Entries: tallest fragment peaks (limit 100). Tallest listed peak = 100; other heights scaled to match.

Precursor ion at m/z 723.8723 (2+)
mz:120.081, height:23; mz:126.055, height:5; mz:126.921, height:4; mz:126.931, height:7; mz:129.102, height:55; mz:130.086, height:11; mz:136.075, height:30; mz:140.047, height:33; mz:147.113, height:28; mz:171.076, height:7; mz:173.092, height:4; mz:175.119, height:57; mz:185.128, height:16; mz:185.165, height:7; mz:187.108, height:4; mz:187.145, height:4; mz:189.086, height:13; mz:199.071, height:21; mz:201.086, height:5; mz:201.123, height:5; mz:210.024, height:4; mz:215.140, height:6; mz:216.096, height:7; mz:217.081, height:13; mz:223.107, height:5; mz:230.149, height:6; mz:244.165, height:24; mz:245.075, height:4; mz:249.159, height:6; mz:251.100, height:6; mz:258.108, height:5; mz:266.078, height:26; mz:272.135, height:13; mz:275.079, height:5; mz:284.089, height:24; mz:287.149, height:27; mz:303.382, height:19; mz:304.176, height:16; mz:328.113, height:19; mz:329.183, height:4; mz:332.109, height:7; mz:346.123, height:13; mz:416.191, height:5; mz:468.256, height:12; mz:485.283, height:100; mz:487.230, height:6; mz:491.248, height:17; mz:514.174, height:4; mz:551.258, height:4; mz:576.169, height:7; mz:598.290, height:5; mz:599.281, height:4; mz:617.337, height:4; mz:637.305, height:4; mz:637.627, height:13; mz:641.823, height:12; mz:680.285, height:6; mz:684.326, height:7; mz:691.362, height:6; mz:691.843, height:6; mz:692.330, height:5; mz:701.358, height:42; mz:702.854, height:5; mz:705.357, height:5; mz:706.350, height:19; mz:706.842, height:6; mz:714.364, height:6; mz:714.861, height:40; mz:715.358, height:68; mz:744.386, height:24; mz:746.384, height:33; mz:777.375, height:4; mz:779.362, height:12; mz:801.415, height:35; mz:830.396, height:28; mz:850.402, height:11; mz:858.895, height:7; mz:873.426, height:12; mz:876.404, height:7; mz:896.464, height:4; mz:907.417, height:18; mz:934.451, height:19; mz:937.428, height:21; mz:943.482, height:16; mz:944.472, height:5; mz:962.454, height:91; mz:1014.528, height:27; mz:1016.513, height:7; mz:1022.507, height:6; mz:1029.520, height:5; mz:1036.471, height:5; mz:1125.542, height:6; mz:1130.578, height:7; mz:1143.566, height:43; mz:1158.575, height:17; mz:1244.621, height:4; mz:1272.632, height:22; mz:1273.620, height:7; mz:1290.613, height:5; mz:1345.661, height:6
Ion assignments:
- 175.119: y1 +R
- 485.283: y4 +PVN
- 701.358: y6 +SE
- 830.396: y7 +E
- 943.482: y8 +L
- 1014.528: y9 +A
- 1143.566: y10 +E
- 304.176: b2 +FR
- 617.337: b5 +EAL
- 746.384: b6 +E
- 962.454: b8 +SE
- 1158.575: b10 +PV
- 1272.632: b11 +N
- 272.135: y2-NH3
- 468.256: y4-NH3
- 684.326: y6-NH3
- 1125.542: y10-H2O
- 641.823: y11-NH3²⁺
- 287.149: b2-NH3
- 416.191: b3-NH3
- 487.230: b4-NH3
- 1130.578: a10
- 1244.621: a11
- 714.861: prec-H2O²⁺
- 715.358: prec-NH3²⁺
- 173.092: int. EA-CO
- 185.128: int. AL
- 189.086: int. ES-CO
- 199.071: int. ES-H2O
- 201.086: int. EA
- 217.081: int. ES
- 328.113: int. ESE-H2O
- 346.123: int. ESE
- 120.081: immonium F
Suggested sequence: FREALESEPVNR
Certainty: 99%
Mods: none; Chemical formula: C62H99N19O21; Intensity explained: 54%; Bonds covered: 8 of 11; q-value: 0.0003; Observed mass: 1445.730 Da

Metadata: The protease here was trypsin. Precursors were fragmented using HCD.